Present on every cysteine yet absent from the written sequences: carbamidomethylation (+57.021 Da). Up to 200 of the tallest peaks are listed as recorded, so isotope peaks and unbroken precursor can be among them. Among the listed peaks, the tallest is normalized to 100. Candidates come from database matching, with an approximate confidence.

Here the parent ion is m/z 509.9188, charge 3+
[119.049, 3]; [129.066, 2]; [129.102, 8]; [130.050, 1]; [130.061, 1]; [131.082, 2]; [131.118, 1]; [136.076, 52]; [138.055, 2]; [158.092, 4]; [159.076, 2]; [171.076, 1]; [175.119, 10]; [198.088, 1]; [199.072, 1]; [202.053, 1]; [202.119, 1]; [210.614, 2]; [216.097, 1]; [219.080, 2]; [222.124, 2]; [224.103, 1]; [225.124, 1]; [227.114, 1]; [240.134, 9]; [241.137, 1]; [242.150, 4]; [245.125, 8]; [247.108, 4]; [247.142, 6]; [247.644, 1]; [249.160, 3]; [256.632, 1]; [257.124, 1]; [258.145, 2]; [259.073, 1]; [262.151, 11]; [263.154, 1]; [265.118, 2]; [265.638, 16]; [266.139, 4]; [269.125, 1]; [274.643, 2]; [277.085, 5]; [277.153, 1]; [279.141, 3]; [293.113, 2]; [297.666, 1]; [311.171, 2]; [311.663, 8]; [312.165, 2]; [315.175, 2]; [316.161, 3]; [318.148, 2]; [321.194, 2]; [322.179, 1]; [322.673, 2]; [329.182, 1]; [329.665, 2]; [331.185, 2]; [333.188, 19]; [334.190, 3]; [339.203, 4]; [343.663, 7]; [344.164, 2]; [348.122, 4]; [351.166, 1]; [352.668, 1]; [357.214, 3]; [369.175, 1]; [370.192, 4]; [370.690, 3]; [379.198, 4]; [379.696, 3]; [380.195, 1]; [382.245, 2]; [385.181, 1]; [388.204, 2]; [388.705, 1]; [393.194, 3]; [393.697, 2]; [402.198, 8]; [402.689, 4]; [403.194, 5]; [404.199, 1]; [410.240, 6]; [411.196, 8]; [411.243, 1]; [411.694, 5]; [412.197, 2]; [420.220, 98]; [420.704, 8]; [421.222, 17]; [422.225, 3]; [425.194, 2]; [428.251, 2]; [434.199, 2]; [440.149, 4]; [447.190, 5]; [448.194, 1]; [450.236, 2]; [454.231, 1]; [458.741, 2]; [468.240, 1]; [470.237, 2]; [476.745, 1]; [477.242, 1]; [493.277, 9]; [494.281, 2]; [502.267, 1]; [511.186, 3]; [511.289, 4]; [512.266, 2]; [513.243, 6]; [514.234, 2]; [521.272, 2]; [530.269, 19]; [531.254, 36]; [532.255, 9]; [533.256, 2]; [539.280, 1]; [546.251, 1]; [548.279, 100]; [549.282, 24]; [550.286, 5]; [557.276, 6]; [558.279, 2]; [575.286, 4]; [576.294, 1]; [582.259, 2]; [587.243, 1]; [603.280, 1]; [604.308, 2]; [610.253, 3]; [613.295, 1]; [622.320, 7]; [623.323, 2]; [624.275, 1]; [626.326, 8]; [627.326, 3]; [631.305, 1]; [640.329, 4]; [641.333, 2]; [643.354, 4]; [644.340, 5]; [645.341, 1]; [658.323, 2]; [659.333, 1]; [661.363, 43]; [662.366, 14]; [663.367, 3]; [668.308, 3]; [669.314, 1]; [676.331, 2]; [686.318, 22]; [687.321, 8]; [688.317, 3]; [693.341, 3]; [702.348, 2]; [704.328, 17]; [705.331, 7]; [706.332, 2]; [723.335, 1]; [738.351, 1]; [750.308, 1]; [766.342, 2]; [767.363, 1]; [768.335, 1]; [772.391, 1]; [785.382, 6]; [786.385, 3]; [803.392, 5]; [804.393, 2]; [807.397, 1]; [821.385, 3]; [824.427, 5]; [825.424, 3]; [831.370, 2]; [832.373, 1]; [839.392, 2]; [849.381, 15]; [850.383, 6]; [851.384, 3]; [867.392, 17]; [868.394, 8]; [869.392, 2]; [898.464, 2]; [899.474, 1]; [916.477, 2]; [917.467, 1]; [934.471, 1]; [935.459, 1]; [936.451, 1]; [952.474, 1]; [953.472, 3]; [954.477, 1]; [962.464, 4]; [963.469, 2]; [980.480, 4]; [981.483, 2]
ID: EKVAM(ox)EYLQSASR [99%]
PTMs: oxidation on M5
Matched intensity: 77%
Cleavages seen: 11 of 12
Protein match: Receptor-type tyrosine-protein phosphatase R (PTPRR, Q15256)
Residues: 364-376
Measured neutral mass: 1526.735 Da
Ion assignments:
175.119  y(1)
262.151  y(2)
333.188  y(3)
420.220  y(4)
210.614  y(4)++
548.279  y(5)
274.643  y(5)++
661.363  y(6)
331.185  y(6)++
824.427  y(7)
953.472  y(8)
258.145  b(2)
357.214  b(3)
428.251  b(4)
575.286  b(5)
704.328  b(6)
352.668  b(6)++
867.392  b(7)
434.199  b(7)++
980.480  b(8)
158.092  y(1)-NH3
245.125  y(2)-NH3
315.175  y(3)-H2O
316.161  y(3)-NH3
403.194  y(4)-NH3
530.269  y(5)-H2O
531.254  y(5)-NH3
265.638  y(5)-H2O++
643.354  y(6)-H2O
644.340  y(6)-NH3
322.179  y(6)-H2O++
322.673  y(6)-NH3++
807.397  y(7)-NH3
935.459  y(8)-H2O
936.451  y(8)-NH3
240.134  b(2)-H2O
339.203  b(3)-H2O
410.240  b(4)-H2O
511.289  b(5)-CH4SO
557.276  b(5)-H2O
279.141  b(5)-H2O++
640.329  b(6)-CH4SO
686.318  b(6)-H2O
343.663  b(6)-H2O++
803.392  b(7)-CH4SO
849.381  b(7)-H2O
425.194  b(7)-H2O++
916.477  b(8)-CH4SO
962.464  b(8)-H2O
676.331  a(6)
839.392  a(7)
131.082  internal SA-CO
159.076  internal SA
198.088  internal QS-H2O
216.097  internal QS
219.080  internal AM(ox)
242.150  internal LQ
249.160  internal YL-CO
259.073  internal M(ox)E-H2O
265.118  internal EY-CO
277.085  internal M(ox)E
277.153  internal YL
293.113  internal EY
311.171  internal LQS-H2O
318.148  internal VAM(ox)
329.182  internal LQS
348.122  internal AM(ox)E
440.149  internal M(ox)EY
447.190  internal VAM(ox)E
511.186  internal AM(ox)EY
136.076  imm Y
241.137  b(2)-H2O isotope
263.154  y(2) isotope
266.139  y(5)-H2O++ isotope
334.190  y(3) isotope
344.164  b(6)-H2O++ isotope
404.199  y(4)-NH3 isotope
411.243  b(4)-H2O isotope
421.222  y(4) isotope
422.225  y(4) 2nd isotope
448.194  internal VAM(ox)E isotope
532.255  y(5)-NH3 isotope
533.256  y(5)-NH3 2nd isotope
549.282  y(5) isotope
550.286  y(5) 2nd isotope
558.279  b(5)-H2O isotope
576.294  b(5) isotope
641.333  b(6)-CH4SO isotope
645.341  y(6)-NH3 isotope
662.366  y(6) isotope
663.367  y(6) 2nd isotope
687.321  b(6)-H2O isotope
705.331  b(6) isotope
706.332  b(6) 2nd isotope
804.393  b(7)-CH4SO isotope
825.424  y(7) isotope
850.383  b(7)-H2O isotope
851.384  b(7)-H2O 2nd isotope
868.394  b(7) isotope
869.392  b(7) 2nd isotope
954.477  y(8) isotope
963.469  b(8)-H2O isotope
981.483  b(8) isotope

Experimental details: The sample under study is from Homo sapiens. Peptides were generated by digestion with trypsin. Precursors were fragmented using HCD.